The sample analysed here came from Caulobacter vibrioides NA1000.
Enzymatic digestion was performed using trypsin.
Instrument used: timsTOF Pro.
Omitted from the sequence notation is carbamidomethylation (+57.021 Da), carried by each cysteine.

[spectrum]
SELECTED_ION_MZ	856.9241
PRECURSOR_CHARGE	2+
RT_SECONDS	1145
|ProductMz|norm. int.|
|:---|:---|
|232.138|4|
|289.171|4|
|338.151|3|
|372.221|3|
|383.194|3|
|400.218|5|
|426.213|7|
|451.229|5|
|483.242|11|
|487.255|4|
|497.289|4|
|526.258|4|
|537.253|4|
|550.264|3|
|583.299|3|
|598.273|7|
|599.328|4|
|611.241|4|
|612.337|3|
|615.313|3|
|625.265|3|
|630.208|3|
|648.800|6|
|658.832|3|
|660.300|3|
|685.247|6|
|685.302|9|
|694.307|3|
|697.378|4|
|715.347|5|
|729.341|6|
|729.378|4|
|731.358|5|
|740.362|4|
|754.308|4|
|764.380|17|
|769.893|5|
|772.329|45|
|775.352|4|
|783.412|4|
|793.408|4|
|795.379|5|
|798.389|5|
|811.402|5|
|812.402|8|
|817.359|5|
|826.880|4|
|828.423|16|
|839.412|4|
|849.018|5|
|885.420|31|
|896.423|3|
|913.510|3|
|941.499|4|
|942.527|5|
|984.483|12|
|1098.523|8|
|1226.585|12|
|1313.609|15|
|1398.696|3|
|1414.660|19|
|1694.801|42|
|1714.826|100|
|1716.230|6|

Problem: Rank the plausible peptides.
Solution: ANLTSQNVISSDGHGGR
Certainty: 90%

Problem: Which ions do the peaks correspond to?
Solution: 232.138: y2, 372.221: a4, 383.194: b4-NH3, 400.218: b4, 426.213: y4, 483.242: y5, 487.255: b5, 598.273: y6, 615.313: b6, 648.800: y13-NH3++, 685.302: y7, 729.341: b7, 754.308: y8-H2O, 764.380: y15++, 772.329: y8, 811.402: b8-NH3, 812.402: y16-H2O++, 828.423: b8, 885.420: y9, 913.510: a9, 941.499: b9, 984.483: y10, 1098.523: y11, 1226.585: y12, 1313.609: y13, 1414.660: y14

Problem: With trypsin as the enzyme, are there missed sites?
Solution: No missed sites.

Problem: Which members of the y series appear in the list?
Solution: y2, y4, y5, y6, y7, y8, y9, y10, y11, y12, y13, y14 and y15.

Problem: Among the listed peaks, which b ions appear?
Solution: b4, b5, b6, b7, b8 and b9.

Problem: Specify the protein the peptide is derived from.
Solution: ORF6N domain protein (CCNA_03466, A0A0H3CDC7), residues 65 to 81.